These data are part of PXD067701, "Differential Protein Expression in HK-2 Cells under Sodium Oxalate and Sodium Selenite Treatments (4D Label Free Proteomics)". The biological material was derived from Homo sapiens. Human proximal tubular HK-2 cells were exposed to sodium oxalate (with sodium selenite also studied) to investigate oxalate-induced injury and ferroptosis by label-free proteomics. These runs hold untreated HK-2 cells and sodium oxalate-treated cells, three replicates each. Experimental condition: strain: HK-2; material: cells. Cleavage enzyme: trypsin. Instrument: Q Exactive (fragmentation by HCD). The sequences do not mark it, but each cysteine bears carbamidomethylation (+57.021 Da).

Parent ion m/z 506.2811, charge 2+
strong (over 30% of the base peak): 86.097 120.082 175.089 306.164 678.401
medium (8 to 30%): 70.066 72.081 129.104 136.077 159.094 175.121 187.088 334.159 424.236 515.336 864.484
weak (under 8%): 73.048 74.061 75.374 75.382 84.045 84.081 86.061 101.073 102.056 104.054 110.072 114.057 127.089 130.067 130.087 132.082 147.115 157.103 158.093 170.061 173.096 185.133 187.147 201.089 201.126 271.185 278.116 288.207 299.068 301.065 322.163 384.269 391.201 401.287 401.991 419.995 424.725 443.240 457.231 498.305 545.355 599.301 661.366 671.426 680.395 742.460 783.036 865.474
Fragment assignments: y1 +R at 175.121; y2 +L at 288.207; y4 +NL at 515.336; y5 +Y at 678.401; y6 +W at 864.484; b2 +FW at 334.159; y1-NH3 at 158.093; y3-NH3 at 384.269; y4-NH3 at 498.305; y6-NH3(2+) at 424.236; a2 at 306.164; YN internal at 278.116; YNL internal at 391.201; imm. L/I at 86.097; imm. F at 120.082; imm. Y at 136.077; imm. W at 159.094
Candidates:
1. FWYNLLR [0.99]
Modified residues: none | Molecular formula: C51H70N12O10 | Calculated monoisotopic mass: 1010.5338 Da | Explained intensity: 61% | Bond coverage: 5 of 6 | Protein: Prolyl 4-hydroxylase subunit alpha-2 (P4HA2, O15460) | Location: 485-491 | Measured neutral mass: 1010.548 Da | Peptide ends: one end was not made by the enzyme | Order taken from the database: N4-L5